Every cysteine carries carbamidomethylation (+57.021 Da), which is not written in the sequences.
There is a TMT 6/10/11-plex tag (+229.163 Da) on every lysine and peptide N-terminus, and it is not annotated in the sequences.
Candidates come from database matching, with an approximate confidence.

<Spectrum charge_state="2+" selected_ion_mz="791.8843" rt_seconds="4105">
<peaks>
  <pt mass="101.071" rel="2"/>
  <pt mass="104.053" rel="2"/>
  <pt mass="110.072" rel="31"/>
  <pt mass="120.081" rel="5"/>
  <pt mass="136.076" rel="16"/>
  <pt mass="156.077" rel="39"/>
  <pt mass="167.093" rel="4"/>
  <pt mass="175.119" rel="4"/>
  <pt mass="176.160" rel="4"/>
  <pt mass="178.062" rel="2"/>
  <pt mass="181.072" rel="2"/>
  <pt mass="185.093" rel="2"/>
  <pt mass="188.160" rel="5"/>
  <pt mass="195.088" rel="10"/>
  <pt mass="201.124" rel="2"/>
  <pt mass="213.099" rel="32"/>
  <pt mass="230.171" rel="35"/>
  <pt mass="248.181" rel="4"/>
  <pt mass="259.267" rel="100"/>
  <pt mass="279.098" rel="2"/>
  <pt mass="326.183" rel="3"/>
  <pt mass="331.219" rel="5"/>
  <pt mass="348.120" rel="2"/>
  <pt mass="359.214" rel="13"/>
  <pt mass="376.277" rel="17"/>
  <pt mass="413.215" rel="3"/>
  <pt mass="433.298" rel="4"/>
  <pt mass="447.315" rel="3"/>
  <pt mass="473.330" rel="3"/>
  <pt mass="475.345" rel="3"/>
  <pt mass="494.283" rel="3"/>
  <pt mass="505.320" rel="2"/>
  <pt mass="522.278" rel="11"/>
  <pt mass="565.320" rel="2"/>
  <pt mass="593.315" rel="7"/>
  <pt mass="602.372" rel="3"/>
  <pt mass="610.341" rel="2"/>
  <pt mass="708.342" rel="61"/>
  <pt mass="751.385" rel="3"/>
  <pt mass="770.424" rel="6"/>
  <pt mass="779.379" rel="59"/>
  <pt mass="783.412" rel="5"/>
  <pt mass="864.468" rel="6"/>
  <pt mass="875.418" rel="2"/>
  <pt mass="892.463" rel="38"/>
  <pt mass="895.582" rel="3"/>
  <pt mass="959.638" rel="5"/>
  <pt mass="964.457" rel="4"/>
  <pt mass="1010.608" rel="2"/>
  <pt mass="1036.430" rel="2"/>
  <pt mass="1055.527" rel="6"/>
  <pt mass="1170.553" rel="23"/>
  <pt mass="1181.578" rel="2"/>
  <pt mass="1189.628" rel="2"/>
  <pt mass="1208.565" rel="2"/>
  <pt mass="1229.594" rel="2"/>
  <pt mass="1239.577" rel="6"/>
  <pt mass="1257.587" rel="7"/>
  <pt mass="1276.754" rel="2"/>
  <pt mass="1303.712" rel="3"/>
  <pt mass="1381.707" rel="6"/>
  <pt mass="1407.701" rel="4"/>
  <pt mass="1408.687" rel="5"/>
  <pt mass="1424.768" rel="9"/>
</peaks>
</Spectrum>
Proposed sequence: EYADALYDSLGH (99%)
Mods: only the fixed ones
Formula: C68[13C]4H104N15[15N]O24
Bonds covered: 11 of 11
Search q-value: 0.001
Protein: Stage V sporulation protein T (spoVT, P37554)
Order taken from the database: none
What each peak is:
| m/z | ion |
|---|---|
| 156.077 | y1 |
| 213.099 | y2 |
| 326.183 | y3 |
| 413.215 | y4 |
| 359.214 | b1 |
| 522.278 | b2 |
| 593.315 | b3 |
| 708.342 | b4 |
| 779.379 | b5 |
| 892.463 | b6 |
| 1055.527 | b7 |
| 1170.553 | b8 |
| 1257.587 | b9 |
| 195.088 | y2-H2O |
| 1239.577 | b9-H2O |
| 331.219 | a1 |
| 494.283 | a2 |
| 565.320 | a3 |
| 751.385 | a5 |
| 864.468 | a6 |
| 1229.594 | a9 |
| 201.124 | SL internal |
| 279.098 | YD internal |
| 110.072 | imm. H |
| 136.076 | imm. Y |
| 230.171 | cleaved tag |

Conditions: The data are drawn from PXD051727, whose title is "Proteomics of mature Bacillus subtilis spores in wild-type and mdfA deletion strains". The sample under study is from Bacillus subtilis PY79. Sample conditions: strain: PY79; material: mature spores; extract: high pH reversed-phase peptide fraction; fraction: 2. Proteins were cut into peptides with trypsin. The instrument in this experiment was Orbitrap Fusion.